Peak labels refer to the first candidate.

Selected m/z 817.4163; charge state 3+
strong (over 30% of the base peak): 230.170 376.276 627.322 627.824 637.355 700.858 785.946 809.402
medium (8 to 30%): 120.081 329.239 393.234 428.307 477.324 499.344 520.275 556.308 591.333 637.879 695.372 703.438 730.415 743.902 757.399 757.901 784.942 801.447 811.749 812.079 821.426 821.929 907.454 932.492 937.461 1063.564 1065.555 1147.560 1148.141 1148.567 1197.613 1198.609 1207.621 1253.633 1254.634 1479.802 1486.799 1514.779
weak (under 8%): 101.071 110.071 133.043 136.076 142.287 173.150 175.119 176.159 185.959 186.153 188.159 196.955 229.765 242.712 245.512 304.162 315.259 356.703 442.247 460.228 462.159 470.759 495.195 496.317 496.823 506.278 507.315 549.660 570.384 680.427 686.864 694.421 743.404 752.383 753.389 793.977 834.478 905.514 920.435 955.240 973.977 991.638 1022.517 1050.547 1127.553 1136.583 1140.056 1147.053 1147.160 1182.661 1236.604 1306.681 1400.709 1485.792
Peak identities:
376.28 → y1 +K(tmt)
477.32 → y2 +T
637.36 → y3 +C(cam)
752.38 → y4 +D
809.40 → y5 +G
937.46 → y6 +Q
1050.55 → y7 +L
1197.61 → y8 +F
393.23 → b1 +(tmt)-Y
356.70 → b3++ +YR
520.28 → b6++ +PTE
1253.63 → b8 +VD
627.32 → b8++
1400.71 → b9 +F
700.86 → b9++
757.40 → b10++ +L
821.43 → b11++ +Q
907.45 → b13++ +GD
920.44 → y6-NH3
460.23 → y6-H2O++
695.37 → b3-NH3
1022.52 → b6-NH3
1236.60 → b8-NH3
811.75 → p-NH3+++
101.07 → immonium Q
120.08 → immonium F
133.04 → immonium C(cam)
136.08 → immonium Y
230.17 → tag ion
627.82 → b8++ iso1
757.90 → b10++ iso1
812.08 → p-NH3+++ iso1
1198.61 → y8 iso1
Best hit: (tmt)-YYRPTEVDFLQGDC(cam)TK(tmt)
Confidence: high
Modified residues: a TMT 6/10/11-plex tag on the N-terminus, carbamidomethylation on C14 and a TMT 6/10/11-plex tag on K16
Elemental formula: C104[13C]8H170N24[15N]2O33S
Bond coverage: 11 of 15
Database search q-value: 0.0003
Protein match: GDP-mannose 4,6-dehydratase (GMDS, A0ABI7ZTM2)
Protein positions: 323-338
Precursor neutral mass: 2449.227 Da

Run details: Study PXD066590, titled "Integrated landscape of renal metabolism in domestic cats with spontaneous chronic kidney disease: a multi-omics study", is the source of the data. Material from Felis catus was analysed. The sample: material: kidney medulla. Digestion of the proteins employed trypsin. Instrument for these spectra: Orbitrap Fusion Lumos.